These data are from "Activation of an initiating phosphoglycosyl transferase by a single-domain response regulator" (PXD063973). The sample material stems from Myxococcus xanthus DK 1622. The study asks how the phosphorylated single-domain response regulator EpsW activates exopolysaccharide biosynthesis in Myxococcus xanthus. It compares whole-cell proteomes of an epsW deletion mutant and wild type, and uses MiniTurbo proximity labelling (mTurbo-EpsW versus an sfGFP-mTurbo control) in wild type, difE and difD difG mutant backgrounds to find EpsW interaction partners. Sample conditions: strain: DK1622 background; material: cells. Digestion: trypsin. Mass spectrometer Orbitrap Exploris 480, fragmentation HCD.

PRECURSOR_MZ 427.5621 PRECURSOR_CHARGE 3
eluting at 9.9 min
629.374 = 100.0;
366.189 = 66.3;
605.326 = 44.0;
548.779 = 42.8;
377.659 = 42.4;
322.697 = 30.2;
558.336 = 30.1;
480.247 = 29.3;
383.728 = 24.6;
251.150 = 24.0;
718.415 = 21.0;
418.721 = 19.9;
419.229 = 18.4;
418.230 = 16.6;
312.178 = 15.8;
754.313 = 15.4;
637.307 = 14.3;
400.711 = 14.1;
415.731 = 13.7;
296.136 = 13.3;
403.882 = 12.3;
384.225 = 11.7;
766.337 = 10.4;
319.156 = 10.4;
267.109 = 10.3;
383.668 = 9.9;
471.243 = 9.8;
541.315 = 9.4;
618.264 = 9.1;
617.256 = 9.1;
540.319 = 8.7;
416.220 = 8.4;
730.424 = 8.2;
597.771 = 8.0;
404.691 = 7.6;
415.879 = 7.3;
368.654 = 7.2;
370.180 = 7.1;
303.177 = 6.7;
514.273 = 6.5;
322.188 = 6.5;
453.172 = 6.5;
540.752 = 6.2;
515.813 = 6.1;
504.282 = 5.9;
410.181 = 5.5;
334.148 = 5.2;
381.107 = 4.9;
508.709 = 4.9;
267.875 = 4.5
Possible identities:
* ALHEADIAERR	very strong
Modifications: none; Elemental formula: C53H89N19O18; Monoisotopic mass: 1279.6633 Da; Explained intensity: 34%; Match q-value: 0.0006; Protein match: Uncharacterized protein (MXAN_4101, Q1D4Z4); Species: Myxococcus xanthus
Peaks accounted for:
629.374 = 100.0 ?;
366.189 = 66.3 y9^3;
605.326 = 44.0 y10^2;
548.779 = 42.8 y9^2;
377.659 = 42.4 ?;
322.697 = 30.2 y5^2;
558.336 = 30.1 ?;
480.247 = 29.3 y8^2;
383.728 = 24.6 ?;
251.150 = 24.0 ?;
718.415 = 21.0 ?;
418.721 = 19.9 ?;
419.229 = 18.4 ?;
418.230 = 16.6 ?;
312.178 = 15.8 ?;
754.313 = 15.4 ?;
637.307 = 14.3 ?;
400.711 = 14.1 ?;
415.731 = 13.7 y7^2;
296.136 = 13.3 ?;
403.882 = 12.3 y10^3;
384.225 = 11.7 ?;
766.337 = 10.4 ?;
319.156 = 10.4 b6^2;
267.109 = 10.3 ?;
383.668 = 9.9 ?;
471.243 = 9.8 y8-18^2;
541.315 = 9.4 ?;
618.264 = 9.1 ?;
617.256 = 9.1 ?;
540.319 = 8.7 ?;
416.220 = 8.4 ?;
730.424 = 8.2 ?;
597.771 = 8.0 ?;
404.691 = 7.6 ?;
415.879 = 7.3 ?;
368.654 = 7.2 ?;
370.180 = 7.1 ?;
303.177 = 6.7 ?;
514.273 = 6.5 y4-17;
322.188 = 6.5 b3;
453.172 = 6.5 internal-HEAD;
540.752 = 6.2 ?;
515.813 = 6.1 ?;
504.282 = 5.9 ?;
410.181 = 5.5 ?;
334.148 = 5.2 ?;
381.107 = 4.9 ?;
508.709 = 4.9 ?;
267.875 = 4.5 ?